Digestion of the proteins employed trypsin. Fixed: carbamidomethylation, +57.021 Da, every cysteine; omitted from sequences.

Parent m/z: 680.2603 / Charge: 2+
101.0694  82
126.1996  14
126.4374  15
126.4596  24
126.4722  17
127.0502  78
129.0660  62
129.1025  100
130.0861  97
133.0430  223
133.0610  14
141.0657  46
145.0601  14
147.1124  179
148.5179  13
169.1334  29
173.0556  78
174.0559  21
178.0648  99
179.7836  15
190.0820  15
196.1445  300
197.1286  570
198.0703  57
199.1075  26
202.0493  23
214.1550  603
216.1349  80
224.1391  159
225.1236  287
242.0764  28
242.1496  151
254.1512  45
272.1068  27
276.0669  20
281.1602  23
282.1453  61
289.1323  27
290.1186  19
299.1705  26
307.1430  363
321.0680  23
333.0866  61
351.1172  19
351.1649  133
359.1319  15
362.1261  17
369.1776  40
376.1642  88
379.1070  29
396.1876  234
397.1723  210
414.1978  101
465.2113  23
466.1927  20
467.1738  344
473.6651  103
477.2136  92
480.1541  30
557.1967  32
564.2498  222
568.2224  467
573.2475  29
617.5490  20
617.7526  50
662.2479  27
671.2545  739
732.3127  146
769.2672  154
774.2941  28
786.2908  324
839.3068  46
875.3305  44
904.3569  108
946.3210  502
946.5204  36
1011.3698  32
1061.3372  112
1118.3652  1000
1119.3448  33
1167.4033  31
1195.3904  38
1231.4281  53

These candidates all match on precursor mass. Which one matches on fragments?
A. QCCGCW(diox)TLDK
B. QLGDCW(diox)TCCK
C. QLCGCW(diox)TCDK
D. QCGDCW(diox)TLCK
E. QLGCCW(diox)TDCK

Answer: B

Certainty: probable
Annotation:
- 1118.3652: y8
- 671.2545: precursor-H2O^2+
- 214.1550: a2
- 946.3210: y6
- 568.2224: y4
- 307.1430: y2
- 467.1738: y3
- 786.2908: y5
- 225.1236: b2-NH3
- 396.1876: b4-H2O
- 133.0430: immonium C(cam)
- 397.1723: b4-NH3
- 147.1124: y1
- 224.1391: b2-H2O
- 769.2672: y5-NH3
- 242.1496: b2
- 473.6651: y6^2+
- 414.1978: b4
- 129.1025: y1-H2O
- 130.0861: y1-NH3
- 101.0694: a1
- 173.0556: internal-GD
- 333.0866: internal-GDC
- 282.1453: b3-NH3
- 875.3305: b7-H2O
- 1195.3904: b9-H2O
- 557.1967: b5-NH3
- 480.1541: internal-CW(diox)T
- 379.1070: internal-CW(diox)
- 774.2941: b6-H2O
- 289.1323: y2-H2O
- 299.1705: b3
- 321.0680: internal-CC
- 281.1602: b3-H2O
- 276.0669: internal-DC
- 290.1186: y2-NH3
- 145.0601: internal-GD-CO